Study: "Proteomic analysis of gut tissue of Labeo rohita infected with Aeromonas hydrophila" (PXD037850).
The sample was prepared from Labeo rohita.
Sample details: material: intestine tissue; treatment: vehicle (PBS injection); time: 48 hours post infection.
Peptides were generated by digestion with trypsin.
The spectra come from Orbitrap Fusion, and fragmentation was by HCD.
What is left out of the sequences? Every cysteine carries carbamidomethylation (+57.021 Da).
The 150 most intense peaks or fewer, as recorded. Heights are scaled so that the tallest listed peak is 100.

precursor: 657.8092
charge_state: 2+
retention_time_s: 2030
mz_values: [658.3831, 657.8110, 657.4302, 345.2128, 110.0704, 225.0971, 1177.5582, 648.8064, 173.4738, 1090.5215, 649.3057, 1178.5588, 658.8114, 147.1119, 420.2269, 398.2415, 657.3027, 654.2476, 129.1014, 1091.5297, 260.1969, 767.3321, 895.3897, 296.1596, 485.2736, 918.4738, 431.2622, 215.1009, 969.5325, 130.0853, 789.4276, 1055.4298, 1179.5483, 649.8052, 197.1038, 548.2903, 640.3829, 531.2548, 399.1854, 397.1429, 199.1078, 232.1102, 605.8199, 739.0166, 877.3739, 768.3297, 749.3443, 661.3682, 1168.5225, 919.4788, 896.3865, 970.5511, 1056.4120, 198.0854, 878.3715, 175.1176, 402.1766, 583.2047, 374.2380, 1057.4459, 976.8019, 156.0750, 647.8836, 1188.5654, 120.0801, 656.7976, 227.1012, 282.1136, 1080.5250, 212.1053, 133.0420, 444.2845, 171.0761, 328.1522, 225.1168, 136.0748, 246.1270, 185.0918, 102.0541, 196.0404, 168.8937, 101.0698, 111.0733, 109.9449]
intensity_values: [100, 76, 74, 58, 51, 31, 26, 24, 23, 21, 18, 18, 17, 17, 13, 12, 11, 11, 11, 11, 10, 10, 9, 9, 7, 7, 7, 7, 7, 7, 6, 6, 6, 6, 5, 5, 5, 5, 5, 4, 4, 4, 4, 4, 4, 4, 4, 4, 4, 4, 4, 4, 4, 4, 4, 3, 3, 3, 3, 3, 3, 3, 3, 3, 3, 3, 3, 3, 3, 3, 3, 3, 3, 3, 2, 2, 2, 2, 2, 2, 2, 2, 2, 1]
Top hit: HSGDEGALQCLK
Confidence in the match: 99%
Explained intensity: 50%
Source protein: Serotransferrin (H4Q32_003929, A0ABQ8MX81)
Position in protein: 135-146
Precursor neutral mass: 1313.604 Da
Fragment ions: p^2 at 657.81; imm(H) at 110.07; b2 at 225.10; y11 at 1177.56; p-H2O^2 at 648.81; y10 at 1090.52; p-H2O^2 13C at 649.31; y11 13C at 1178.56; y1 at 147.11; y3 at 420.23; b7 at 654.25; y1-H2O at 129.10; y10 13C at 1091.53; y2 at 260.20; b8 at 767.33; b9 at 895.39; y8 at 918.47; y1-NH3 at 130.09; y7 at 789.43; b10 at 1055.43; p-H2O^2 13C2 at 649.81; a2 at 197.10; y4 at 548.29; y4-NH3 at 531.25; b4 at 397.14; b9-H2O at 877.37; b8 13C at 768.33; y5 at 661.37; b11 at 1168.52; y8 13C at 919.48; b9 13C at 896.39; b9-H2O 13C at 878.37; b6 at 583.20; imm(C(cam)) at 133.04; imm(E) at 102.05; imm(Q) at 101.07; imm(H) 13C at 111.07